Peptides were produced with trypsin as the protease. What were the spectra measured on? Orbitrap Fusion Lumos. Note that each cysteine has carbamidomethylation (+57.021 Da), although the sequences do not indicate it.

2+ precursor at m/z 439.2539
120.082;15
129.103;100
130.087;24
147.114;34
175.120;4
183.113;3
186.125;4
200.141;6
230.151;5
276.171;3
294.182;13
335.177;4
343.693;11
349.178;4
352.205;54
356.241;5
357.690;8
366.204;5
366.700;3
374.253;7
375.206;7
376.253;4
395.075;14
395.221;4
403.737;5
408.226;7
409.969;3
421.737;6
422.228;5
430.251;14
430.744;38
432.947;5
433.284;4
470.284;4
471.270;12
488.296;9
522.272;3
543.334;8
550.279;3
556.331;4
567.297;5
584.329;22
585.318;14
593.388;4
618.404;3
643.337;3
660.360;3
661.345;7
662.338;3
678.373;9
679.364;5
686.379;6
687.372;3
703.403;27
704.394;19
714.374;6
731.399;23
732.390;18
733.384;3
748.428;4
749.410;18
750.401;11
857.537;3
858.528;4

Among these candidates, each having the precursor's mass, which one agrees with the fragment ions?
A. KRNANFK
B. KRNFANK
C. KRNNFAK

Answer: A

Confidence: 0.85
Peaks accounted for:
mz,ion
120.08,F immonium
129.10,y(1)-H2O
130.09,y(1)-NH3
147.11,y(1)
276.17,y(2)-H2O
294.18,y(2)
357.69,b(6)-NH3++
366.20,b(6)++
375.21,y(6)++
408.23,y(3)
430.25,p-H2O++
430.74,p-NH3++
470.28,b(4)
556.33,a(5)
584.33,b(5)
703.40,a(6)
714.37,b(6)-NH3
731.40,b(6)
732.39,y(6)-NH3
749.41,y(6)